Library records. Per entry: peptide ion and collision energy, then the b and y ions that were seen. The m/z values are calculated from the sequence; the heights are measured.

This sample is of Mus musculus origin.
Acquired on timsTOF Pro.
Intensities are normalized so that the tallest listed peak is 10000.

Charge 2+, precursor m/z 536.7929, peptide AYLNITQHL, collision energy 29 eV
  348.192 1478 <b3>
  397.219 1362 <y3>
  462.235 4514 <b4>
  498.267 8169 <y4>
  575.319 1362 <b5>
  611.351 5874 <y5>
  725.394 10000 <y6>
  838.478 6069 <y7>

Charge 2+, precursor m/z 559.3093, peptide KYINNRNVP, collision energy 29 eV
  405.250 2830 <b3>
  485.283 3145 <y4>
  599.326 5532 <y5>
  713.369 10000 <y6>
  789.437 1824 <b6>
  826.453 7734 <y7>
  903.480 1321 <b7>
  989.516 5220 <y8>
  1002.548 3396 <b8>

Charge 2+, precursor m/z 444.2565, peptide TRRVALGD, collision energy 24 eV
  304.150 10000 <y3>
  375.187 8975 <y4>
  414.257 9873 <b3>
  513.326 2820 <b4>
  584.363 4487 <b5>
  630.357 6924 <y6>
  697.447 6152 <b6>
  786.458 7690 <y7>

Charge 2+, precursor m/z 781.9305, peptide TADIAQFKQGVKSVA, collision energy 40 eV
  401.203 3674 <b4>
  404.250 6665 <y4>
  472.240 10000 <b5>
  503.319 2722 <y5>
  560.340 2517 <y6>
  600.299 3333 <b6>
  688.399 3401 <y7>
  747.367 3469 <b7>
  816.494 4353 <y8>
  875.462 2517 <b8>
  963.562 2517 <y9>
  1003.521 1700 <b9>
  1060.542 3198 <b10>
  1091.621 2722 <y10>

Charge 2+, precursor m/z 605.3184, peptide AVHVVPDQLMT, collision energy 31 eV
  364.190 5068 <y3>
  407.240 5615 <b4>
  506.309 10000 <b5>
  704.328 5342 <y6>
  718.388 10000 <b7>
  803.397 4246 <y7>
  846.447 7397 <b8>
  959.531 8354 <b9>
  1090.571 2603 <b10>

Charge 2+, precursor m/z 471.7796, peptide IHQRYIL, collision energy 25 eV
  379.209 1783 <b3>
  535.310 1511 <b4>
  564.350 1589 <y4>
  692.409 10000 <y5>
  698.373 1860 <b5>
  811.457 698 <b6>
  829.468 1511 <y6>

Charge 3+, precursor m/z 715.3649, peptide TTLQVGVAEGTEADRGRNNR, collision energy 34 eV
  316.187 1087 <b3>
  386.718 1875 <y6 2+>
  444.245 1603 <b4>
  543.314 1414 <b5>
  600.335 1033 <b6>
  616.327 245 <y5>
  623.306 1631 <y11 2+>
  687.827 1494 <y12 2+>
  699.404 1385 <b7>
  723.346 2827 <y13 2+>
  764.884 1196 <b15 2+>
  770.441 516 <b8>
  772.880 1875 <y14 2+>
  793.394 1305 <b16 2+>
  801.391 4565 <y15 2+>
  850.925 10000 <y16 2+>
  899.483 1549 <b9>
  914.954 1631 <y17 2+>
  971.496 897 <y18 2+>
  1057.552 1223 <b11>

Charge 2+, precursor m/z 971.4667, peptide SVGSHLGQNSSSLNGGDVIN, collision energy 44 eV
  345.213 5908 <y3>
  460.240 5684 <y4>
  581.304 1023 <b6>
  638.326 10000 <b7>
  688.326 4658 <y7>
  766.384 4773 <b8>
  801.410 6021 <y8>
  880.427 4431 <b9>
  888.442 3635 <y9>
  967.459 3523 <b10>
  975.474 1136 <y10>
  1054.491 2954 <b11>
  1062.506 2273 <y11>

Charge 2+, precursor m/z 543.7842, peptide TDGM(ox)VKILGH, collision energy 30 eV
  326.182 6025 <y3>
  421.139 8071 <b4>
  439.266 1205 <y4>
  520.207 6265 <b5>
  567.361 2651 <y5>
  648.302 4939 <b6>
  666.430 5303 <y6>
  761.386 3977 <b7>
  870.487 4700 <y8>
  874.470 2771 <b8>
  931.492 4216 <b9>
  985.514 10000 <y9>

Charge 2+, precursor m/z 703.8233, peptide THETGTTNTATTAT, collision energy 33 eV
  368.156 2817 <b3>
  464.235 6816 <y5>
  469.204 6816 <b4>
  526.226 4092 <b5>
  627.273 6636 <b6>
  728.321 5361 <b7>
  780.373 5728 <y8>
  842.364 10000 <b8>
  943.412 2910 <b9>
  1014.449 5454 <b10>
  1039.490 4363 <y11>

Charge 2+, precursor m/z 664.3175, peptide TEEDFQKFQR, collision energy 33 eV
  303.178 10000 <y2>
  360.140 6943 <b3>
  450.246 8823 <y3>
  475.167 6821 <b4>
  578.341 6118 <y4>
  622.235 5059 <b5>
  706.399 7764 <y5>
  750.294 4236 <b6>
  853.468 9175 <y6>
  968.495 5767 <y7>
  1025.457 3999 <b8>
  1097.537 4119 <y8>

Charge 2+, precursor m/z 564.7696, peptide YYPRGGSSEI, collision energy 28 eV
  424.187 3953 <b3>
  781.363 3708 <b7>
  802.405 10000 <y8>
  868.395 4758 <b8>
  965.469 2661 <y9>
  997.437 726 <b9>

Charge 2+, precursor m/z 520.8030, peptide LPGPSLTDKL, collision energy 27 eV
  365.218 1343 <b4>
  375.224 2786 <y3>
  452.250 2537 <b5>
  476.271 3557 <y4>
  565.334 1045 <b6>
  589.356 2289 <y5>
  666.382 3110 <b7>
  676.388 3855 <y6>
  773.440 3359 <y7>
  781.409 2661 <b8>
  830.462 10000 <y8>
  909.504 970 <b9>
  927.515 6367 <y9>